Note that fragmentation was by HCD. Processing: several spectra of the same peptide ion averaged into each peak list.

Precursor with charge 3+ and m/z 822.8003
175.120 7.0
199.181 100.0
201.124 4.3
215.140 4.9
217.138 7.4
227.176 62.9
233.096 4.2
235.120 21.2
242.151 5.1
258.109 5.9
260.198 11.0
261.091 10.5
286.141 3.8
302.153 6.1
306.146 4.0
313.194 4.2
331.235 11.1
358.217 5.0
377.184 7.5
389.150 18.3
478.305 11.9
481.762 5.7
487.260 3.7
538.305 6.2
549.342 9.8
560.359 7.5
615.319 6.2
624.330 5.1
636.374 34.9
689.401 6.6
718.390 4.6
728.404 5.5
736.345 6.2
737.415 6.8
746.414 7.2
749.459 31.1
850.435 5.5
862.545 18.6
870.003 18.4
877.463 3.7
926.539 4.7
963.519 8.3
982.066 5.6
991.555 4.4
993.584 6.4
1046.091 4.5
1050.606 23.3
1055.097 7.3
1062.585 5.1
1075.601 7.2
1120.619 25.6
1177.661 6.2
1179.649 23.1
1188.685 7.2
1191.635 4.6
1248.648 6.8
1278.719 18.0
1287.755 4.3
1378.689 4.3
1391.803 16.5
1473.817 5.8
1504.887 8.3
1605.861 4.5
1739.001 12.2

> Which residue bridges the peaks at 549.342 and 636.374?
Delta = 87.032; match: serine (S) (residue mass 87.032).

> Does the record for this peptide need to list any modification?
No, nothing to report.

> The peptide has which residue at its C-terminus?
K, that is, lysine.

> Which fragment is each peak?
{"260.20": "y2 +LK", "331.24": "y3 +A", "478.31": "y4 +F", "549.34": "y5 +A", "636.37": "y6 +S", "749.46": "y7 +I", "862.55": "y8 +L", "993.58": "y9 +M", "1050.61": "y10 +G", "1179.65": "y11 +E", "1278.72": "y12 +V", "1391.80": "y13 +L", "1504.89": "y14 +L", "1739.00": "y16 +PH", "870.00": "y16++", "926.54": "y17++ +L", "1055.10": "y19++ +EQ", "1120.62": "y20++ +M", "227.18": "b2 +LL", "358.22": "b3 +M", "487.26": "b4 +E", "615.32": "b5 +Q", "728.40": "b6 +L", "481.76": "b8++ +PH", "1075.60": "b9 +L", "538.31": "b9++", "1188.69": "b10 +L", "1287.76": "b11 +V", "1473.82": "b13 +EG", "737.42": "b13++", "982.07": "y18-NH3++", "1046.09": "y19-H2O++", "199.18": "a2", "201.12": "internal IS", "233.10": "internal ME-CO", "235.12": "internal PH", "242.15": "internal QL", "258.11": "internal EQ", "261.09": "internal ME", "286.14": "internal VEG", "302.15": "internal GML", "306.15": "internal SAF", "377.18": "internal SAFA", "389.15": "internal MEQ", "560.36": "internal PHLLV", "689.40": "internal PHLLVE"}

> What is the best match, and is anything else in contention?
LLMEQLPHLLVEGMLISAFALK - secure

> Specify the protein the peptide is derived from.
NADH-quinone oxidoreductase subunit F (nuoF, P31979), residues 103 to 124.

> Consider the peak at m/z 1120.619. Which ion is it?
The ion y20++ accounts for m/z 1120.619: the last 20 residues (MEQLPHLLVEGMLISAFALK), charge 2+.